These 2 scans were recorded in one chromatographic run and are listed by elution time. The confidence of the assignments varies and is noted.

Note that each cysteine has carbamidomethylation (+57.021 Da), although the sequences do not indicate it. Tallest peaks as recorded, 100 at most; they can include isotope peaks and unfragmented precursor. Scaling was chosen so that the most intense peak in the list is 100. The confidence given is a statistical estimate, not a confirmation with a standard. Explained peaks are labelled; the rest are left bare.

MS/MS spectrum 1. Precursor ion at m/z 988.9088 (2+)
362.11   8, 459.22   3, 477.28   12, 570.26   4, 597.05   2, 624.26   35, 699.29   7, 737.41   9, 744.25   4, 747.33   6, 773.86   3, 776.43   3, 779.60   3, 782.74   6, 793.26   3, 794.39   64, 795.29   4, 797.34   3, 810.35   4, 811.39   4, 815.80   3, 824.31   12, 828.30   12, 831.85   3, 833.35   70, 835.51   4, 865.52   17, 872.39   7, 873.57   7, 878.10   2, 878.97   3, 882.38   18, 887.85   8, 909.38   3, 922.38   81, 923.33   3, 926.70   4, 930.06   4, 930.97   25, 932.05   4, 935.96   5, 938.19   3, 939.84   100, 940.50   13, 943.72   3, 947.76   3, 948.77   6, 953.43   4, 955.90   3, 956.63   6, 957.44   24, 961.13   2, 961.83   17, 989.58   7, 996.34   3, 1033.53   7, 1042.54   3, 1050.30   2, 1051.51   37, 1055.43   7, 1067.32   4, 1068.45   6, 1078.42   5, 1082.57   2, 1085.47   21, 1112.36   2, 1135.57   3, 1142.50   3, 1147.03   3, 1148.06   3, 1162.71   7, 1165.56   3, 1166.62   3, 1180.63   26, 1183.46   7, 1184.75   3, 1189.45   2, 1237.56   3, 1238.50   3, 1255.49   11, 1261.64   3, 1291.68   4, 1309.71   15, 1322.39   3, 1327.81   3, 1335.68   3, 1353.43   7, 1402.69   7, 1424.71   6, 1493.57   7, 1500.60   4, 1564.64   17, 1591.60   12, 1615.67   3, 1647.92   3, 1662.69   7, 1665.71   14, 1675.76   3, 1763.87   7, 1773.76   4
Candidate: no peptide assigned

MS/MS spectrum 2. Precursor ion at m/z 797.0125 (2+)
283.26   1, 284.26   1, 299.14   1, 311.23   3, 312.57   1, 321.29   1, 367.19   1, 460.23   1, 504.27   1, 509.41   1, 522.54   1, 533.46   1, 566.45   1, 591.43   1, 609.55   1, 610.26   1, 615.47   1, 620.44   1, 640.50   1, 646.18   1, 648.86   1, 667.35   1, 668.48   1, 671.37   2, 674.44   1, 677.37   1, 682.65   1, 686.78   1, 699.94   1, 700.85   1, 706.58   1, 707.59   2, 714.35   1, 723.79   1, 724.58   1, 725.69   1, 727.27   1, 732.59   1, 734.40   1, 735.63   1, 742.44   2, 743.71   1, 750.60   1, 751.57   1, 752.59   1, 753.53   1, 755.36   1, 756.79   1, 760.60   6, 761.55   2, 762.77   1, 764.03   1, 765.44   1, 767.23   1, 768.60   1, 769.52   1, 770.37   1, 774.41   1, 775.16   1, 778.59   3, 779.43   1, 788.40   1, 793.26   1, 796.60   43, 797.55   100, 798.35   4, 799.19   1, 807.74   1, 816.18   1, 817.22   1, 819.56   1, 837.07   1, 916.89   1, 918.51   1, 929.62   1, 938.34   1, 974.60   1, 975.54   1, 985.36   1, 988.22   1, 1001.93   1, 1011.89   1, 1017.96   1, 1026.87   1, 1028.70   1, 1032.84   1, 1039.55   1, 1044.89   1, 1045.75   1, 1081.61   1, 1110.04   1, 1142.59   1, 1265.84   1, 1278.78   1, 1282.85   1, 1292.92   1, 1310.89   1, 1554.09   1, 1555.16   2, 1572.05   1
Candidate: not identified

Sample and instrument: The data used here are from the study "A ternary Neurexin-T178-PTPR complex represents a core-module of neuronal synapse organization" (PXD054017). Species in the dataset: Mus musculus and Rattus norvegicus. Digestion protease: trypsin. Frag. method: CID. Low-resolution MS/MS; allow 0.5 m/z on fragment masses.